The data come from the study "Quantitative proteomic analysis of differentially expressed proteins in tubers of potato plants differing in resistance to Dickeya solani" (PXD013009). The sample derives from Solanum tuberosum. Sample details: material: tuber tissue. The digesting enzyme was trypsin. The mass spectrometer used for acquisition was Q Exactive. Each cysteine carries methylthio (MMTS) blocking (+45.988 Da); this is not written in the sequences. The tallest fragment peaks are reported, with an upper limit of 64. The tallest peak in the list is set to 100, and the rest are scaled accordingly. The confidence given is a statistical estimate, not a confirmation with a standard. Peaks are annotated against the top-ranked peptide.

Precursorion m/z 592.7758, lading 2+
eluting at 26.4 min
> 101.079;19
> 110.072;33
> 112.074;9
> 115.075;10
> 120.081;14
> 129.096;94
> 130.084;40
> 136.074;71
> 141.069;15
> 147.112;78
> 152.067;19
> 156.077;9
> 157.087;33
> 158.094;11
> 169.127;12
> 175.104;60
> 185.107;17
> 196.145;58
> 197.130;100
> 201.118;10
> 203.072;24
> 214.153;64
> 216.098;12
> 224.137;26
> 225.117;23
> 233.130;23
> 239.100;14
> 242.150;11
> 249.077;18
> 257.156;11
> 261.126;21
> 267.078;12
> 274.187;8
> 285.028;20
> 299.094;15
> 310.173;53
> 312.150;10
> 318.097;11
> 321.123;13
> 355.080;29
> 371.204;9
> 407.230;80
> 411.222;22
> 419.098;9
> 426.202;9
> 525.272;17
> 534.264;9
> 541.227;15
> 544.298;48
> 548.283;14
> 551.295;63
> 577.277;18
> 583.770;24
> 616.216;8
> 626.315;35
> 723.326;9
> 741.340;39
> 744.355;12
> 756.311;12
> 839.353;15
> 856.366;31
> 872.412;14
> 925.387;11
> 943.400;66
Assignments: 147.11 [y1], 310.17 [y2], 411.22 [y3], 525.27 [y4], 626.32 [y5], 741.34 [y6], 856.37 [y7], 943.40 [y8], 242.15 [b2], 130.08 [y1-NH3], 723.33 [y6-H2O], 839.35 [y7-NH3], 925.39 [y8-H2O], 224.14 [b2-H2O], 312.15 [b3-NH3], 426.20 [b4-H2O], 541.23 [b5-H2O], 756.31 [b7-H2O], 214.15 [a2], 583.77 [precursor-H2O++], 136.07 [immonium Y]
Proposed peptide: QLSDDTNTYK 0.99
Chemical formula: C49H77N13O21; Backbone bonds with an ion: 8 of 9; Protein match: Prefoldin subunit 1 (KY290_032998, A0ABQ7UDR1); Location: 50-59; Species: Solanum tuberosum; Precursor neutral mass: 1183.537 Da; Stretches of unproven order: Q1-L2